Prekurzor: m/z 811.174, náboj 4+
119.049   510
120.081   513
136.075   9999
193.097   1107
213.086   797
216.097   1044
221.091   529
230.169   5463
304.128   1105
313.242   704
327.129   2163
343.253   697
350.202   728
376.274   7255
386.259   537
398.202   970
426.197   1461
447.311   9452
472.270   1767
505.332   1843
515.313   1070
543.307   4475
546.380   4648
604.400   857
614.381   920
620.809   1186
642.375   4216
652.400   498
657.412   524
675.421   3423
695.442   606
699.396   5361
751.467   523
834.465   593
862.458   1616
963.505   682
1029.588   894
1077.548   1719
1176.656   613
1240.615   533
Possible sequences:
1. (tmt)-GANAVGYTNYPDNVVFK(tmt)FC(triox)EVAK(tmt), 80%
Measured neutral mass: 3240.667 Da
Annotation: imm(F) (120.081), imm(Y) (136.075), int(GY-CO) (193.097), int(PD) (213.086), int(TN) (216.097), int(GY) (221.091), cleaved tag (230.169), int(PDN) (327.129), y1 (376.274), int(PDNV) (426.197), y2 (447.311), b3 (472.270), int(FK(tmt)) (505.332), a4 (515.313), b4 (543.307), y3 (546.380), int(VFK(tmt)) (604.400), a5 (614.381), b5 (642.375), int(FK(tmt)F) (652.400), y4-H2O (657.412), y4 (675.421), b6 (699.396), int(VFK(tmt)F) (751.467), a7 (834.465), b7 (862.458), b8 (963.505), b9 (1077.548), b10 (1240.615)

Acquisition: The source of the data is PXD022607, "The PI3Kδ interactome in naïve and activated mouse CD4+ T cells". organism=Mus musculus. The proteins had been digested by trypsin. Acquisition details: instrument Q Exactive Plus, fragmentation HCD.